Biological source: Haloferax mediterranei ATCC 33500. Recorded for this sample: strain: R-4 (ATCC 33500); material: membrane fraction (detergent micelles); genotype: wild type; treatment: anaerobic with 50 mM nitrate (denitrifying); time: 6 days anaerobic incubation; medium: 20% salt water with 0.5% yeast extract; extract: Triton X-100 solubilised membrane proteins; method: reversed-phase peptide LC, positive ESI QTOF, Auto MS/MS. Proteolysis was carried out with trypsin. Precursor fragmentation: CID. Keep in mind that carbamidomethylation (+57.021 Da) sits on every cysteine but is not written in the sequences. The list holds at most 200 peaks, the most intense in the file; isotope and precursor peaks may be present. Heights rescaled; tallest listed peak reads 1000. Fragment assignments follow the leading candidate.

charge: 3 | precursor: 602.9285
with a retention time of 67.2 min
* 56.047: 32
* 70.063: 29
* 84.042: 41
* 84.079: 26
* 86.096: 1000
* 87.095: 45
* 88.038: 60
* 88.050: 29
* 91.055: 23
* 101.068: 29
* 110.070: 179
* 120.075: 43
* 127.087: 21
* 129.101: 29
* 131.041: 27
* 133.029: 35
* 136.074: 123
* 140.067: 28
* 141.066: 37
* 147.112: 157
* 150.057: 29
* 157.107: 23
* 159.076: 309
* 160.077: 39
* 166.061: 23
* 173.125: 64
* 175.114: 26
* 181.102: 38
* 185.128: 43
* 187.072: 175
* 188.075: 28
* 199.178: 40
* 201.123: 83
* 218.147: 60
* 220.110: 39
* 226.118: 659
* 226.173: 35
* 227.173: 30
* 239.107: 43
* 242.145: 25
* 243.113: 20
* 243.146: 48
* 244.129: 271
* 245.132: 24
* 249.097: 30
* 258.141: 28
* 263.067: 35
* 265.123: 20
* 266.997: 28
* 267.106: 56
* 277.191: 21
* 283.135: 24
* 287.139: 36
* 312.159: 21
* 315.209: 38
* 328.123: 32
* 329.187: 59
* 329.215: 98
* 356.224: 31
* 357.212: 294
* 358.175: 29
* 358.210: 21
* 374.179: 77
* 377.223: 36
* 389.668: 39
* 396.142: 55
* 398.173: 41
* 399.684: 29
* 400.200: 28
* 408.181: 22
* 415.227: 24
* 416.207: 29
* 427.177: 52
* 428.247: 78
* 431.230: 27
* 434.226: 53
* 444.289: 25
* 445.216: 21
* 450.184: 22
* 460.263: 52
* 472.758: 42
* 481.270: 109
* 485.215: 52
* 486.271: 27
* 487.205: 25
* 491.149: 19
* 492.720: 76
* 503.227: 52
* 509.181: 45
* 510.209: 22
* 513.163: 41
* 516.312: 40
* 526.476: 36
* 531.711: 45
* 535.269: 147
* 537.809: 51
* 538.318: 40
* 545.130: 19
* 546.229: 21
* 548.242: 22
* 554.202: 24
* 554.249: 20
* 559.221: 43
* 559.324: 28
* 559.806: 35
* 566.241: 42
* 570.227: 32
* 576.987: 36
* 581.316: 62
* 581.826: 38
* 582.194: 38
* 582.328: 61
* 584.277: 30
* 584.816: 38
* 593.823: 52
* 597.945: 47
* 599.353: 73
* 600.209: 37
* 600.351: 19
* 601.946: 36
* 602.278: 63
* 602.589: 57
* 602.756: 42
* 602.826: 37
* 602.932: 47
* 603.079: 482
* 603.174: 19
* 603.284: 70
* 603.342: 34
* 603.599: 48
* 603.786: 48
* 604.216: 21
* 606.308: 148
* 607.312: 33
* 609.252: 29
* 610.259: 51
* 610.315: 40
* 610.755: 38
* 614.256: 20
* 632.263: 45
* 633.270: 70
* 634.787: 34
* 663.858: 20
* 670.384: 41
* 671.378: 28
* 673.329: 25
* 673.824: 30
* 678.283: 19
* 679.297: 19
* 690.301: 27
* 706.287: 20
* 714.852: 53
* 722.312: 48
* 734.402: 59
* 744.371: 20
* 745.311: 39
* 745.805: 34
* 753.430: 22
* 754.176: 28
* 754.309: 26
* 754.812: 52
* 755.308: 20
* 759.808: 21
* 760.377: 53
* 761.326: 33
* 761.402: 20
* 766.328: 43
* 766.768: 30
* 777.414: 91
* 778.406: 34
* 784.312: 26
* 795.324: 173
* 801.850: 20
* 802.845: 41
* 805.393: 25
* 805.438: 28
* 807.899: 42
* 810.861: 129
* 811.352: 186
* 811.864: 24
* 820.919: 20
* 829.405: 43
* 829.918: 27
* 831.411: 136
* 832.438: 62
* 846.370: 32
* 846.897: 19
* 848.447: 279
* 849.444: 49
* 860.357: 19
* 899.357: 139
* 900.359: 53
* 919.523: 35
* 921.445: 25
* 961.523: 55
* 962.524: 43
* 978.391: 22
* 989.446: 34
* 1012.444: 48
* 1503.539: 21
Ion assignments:
mz,ion
86.096,immonium L/I
88.038,a1+
110.070,immonium H
136.074,immonium Y
159.076,a2+
187.072,b2+
188.075,b2+ M+1
243.113,y4-H2O++
374.179,y3+
398.173,y6++
450.184,b8++
485.215,y4-H2O+
503.227,y4+
548.242,b5-H2O+
614.256,y5-H2O+
632.263,y5+
722.312,y12-CH4SO++
745.311,y12-H2O++
754.309,y12++
766.328,b7-H2O+
795.324,y6+
801.850,y13-H2O++
810.861,y13++
846.370,y14++
899.357,b8+
900.359,b8+ M+1
1012.444,b9+
Interpretation: DAIEHAM(ox)DLYEEHFA
Chance of being right: 0.90
Alternatives: none found
Mods: oxidation on M7
Theoretical neutral mass: 1805.7567 Da
Precursor error: +3.9 ppm
Intensity explained: 25%
Cleavages seen: 8 of 14
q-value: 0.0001
Protein match: Inorganic pyrophosphatase (ppa, I3R2F0)
Position in protein: 163-177
Neutral mass: 1805.764 Da